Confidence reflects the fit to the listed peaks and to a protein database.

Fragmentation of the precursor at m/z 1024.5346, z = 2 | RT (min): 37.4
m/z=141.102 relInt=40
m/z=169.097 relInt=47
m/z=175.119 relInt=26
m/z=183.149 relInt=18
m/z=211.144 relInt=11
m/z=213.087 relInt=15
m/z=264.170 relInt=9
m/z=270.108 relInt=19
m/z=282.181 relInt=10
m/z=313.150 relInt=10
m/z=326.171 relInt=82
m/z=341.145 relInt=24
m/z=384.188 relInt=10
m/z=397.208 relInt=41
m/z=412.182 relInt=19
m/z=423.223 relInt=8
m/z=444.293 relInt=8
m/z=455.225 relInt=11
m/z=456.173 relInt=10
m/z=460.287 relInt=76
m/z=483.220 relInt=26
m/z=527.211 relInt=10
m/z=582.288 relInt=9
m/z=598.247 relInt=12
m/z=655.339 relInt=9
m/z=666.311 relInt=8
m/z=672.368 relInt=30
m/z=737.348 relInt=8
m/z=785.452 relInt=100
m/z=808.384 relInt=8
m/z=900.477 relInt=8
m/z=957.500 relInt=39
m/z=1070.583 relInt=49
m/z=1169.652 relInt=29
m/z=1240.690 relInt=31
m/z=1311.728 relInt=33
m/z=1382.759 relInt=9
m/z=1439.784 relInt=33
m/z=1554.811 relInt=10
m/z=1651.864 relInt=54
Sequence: APLDPDGAAAVLGDLPDSVVR (99%)
Mods: none
Chemical formula: C89H146N24O31
Monoisotopic mass: 2047.0586 Da
Error: -1.9 ppm
Backbone bonds with an ion: 16 of 20
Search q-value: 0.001
Measured neutral mass: 2047.055 Da
Peak labels: 141.102 (a2); 169.097 (b2); 175.119 (y1); 183.149 (int. PL-CO); 211.144 (int. PL); 213.087 (int. DP); 264.170 (b3-H2O); 270.108 (int. PDG); 282.181 (b3); 326.171 (int. PLD); 341.145 (int. PDGA); 397.208 (b4); 412.182 (int. PDGAA); 423.223 (int. PLDP); 460.287 (y4); 483.220 (int. PDGAAA); 655.339 (y6-NH3); 666.311 (b7); 672.368 (y6); 737.348 (b8); 785.452 (y7); 808.384 (b9); 900.477 (y8); 957.500 (y9); 1070.583 (y10); 1169.652 (y11); 1240.690 (y12); 1311.728 (y13); 1382.759 (y14); 1439.784 (y15); 1554.811 (y16); 1651.864 (y17)

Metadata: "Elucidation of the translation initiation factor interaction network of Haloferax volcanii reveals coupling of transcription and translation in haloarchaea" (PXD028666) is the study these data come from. Organism(s): Haloferax volcanii. Protein digestion was performed with trypsin. Fragmentation by HCD; spectra measured on LTQ Orbitrap Velos.